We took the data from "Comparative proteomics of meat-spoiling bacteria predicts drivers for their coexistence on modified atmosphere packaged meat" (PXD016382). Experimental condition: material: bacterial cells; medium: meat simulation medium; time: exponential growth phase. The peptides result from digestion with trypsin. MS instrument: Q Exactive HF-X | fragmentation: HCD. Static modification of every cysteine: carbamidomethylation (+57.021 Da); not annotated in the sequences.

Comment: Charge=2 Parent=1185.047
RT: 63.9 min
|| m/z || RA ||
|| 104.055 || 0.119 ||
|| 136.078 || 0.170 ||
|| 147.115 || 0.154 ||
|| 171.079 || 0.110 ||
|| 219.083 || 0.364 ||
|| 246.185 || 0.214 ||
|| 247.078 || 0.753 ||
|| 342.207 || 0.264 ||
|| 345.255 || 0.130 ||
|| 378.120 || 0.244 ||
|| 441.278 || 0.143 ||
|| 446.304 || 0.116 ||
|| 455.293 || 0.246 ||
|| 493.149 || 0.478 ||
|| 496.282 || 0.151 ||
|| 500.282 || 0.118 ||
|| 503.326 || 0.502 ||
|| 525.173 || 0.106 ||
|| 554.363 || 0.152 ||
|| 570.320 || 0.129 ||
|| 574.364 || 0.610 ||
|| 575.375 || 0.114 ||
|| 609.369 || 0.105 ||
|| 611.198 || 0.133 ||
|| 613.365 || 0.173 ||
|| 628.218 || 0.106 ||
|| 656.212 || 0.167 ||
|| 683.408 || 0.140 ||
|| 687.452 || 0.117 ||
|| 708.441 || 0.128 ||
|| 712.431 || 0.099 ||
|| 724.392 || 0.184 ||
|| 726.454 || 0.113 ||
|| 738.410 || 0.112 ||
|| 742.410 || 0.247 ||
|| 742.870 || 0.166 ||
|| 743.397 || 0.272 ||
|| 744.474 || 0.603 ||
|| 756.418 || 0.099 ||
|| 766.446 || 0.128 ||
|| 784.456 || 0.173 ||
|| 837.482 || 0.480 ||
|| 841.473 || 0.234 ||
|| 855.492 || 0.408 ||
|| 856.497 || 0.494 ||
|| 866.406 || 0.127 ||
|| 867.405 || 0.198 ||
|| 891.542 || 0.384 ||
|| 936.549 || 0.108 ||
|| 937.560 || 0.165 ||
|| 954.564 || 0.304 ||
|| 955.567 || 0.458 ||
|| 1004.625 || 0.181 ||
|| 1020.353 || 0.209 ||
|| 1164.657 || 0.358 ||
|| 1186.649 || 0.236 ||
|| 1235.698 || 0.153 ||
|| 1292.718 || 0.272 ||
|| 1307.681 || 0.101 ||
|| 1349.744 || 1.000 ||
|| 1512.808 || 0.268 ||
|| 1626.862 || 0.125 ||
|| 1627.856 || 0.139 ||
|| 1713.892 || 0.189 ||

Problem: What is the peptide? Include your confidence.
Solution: DMMDYSNYGGACLFGLAGTVVK
Match confidence: almost certain, 99%

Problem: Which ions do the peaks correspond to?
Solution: {"1349.744": "y14", "247.078": "b2", "574.364": "y6", "744.474": "y8", "503.326": "y5", "493.149": "b4", "891.542": "y9", "219.083": "a2", "1164.657": "y11", "1292.718": "y13", "1512.808": "y15", "378.120": "b3", "246.185": "y2", "1020.353": "b8", "1713.892": "y17", "1004.625": "y10", "136.078": "immonium Y", "656.212": "b5", "147.115": "y1", "1235.698": "y12", "1627.856": "y16 13C", "345.255": "y3", "1626.862": "y16", "104.055": "immonium M", "687.452": "y7", "446.304": "y4", "726.454": "y8-H2O", "628.218": "a5"}

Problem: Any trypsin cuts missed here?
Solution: The peptide contains none.

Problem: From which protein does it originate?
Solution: Phosphate acyltransferase (plsX, A0A1D2LY31, Brochothrix thermosphacta), residues 271 to 292.

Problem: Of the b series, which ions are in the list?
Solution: b2, b3, b4, b5 and b8.